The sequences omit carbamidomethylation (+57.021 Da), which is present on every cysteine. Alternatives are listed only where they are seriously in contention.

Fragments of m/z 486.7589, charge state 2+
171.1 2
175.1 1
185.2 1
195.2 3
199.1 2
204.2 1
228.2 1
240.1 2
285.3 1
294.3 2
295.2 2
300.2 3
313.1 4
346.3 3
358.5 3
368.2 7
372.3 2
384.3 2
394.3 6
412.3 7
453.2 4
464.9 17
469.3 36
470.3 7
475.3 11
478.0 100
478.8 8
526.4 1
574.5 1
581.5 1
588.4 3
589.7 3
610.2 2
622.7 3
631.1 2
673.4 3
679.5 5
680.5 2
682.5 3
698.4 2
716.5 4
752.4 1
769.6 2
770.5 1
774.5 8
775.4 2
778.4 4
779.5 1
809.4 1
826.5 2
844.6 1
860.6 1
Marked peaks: y_3 346.3; y_4 475.3; y_5 588.4; y_6 716.5; y_6-H2O 698.4; b_2-NH3 240.1; b_3-NH3 368.2; p-H2O²⁺ 478.0
Potential peptides:
  QQQLEQAK	very high
Modifications: none
Chemical formula: C40H69N13O15
Theoretical neutral mass: 971.5036 Da
Precursor mass error: -0.4 ppm
Order not fixed by the main ion series: Q6-K8

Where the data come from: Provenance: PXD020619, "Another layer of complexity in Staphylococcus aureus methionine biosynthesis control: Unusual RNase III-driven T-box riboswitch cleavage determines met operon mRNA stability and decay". The specimen is from Staphylococcus aureus subsp. aureus str. Newman. Cleaved with trypsin. Low-resolution MS/MS; allow 0.5 m/z on fragment masses.